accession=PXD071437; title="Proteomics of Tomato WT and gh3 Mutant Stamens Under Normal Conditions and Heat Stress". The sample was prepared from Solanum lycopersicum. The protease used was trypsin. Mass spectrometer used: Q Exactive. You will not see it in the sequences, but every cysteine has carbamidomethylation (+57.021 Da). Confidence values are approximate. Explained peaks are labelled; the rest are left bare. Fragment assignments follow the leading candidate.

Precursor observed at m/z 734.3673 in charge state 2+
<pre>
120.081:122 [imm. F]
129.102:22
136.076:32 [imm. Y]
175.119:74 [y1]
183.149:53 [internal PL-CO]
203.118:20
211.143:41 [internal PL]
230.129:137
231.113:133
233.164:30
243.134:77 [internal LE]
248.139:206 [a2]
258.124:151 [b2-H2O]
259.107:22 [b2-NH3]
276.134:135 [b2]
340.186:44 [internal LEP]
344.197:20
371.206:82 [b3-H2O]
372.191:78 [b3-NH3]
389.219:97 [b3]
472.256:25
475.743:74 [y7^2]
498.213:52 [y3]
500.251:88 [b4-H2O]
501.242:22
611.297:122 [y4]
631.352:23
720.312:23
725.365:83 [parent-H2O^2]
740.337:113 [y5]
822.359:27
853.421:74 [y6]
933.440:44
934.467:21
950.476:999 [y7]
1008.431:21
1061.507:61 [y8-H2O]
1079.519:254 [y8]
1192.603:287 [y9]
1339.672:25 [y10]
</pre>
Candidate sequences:
  QFLEPLELCYR (99%)
Elemental formula: C67H102N16O19S; Theoretical neutral mass: 1466.7228 Da; Intensity explained: 86%; Bonds covered: 9 of 10; Measured neutral mass: 1466.720 Da; Order not shown by the fragments: C9-Y10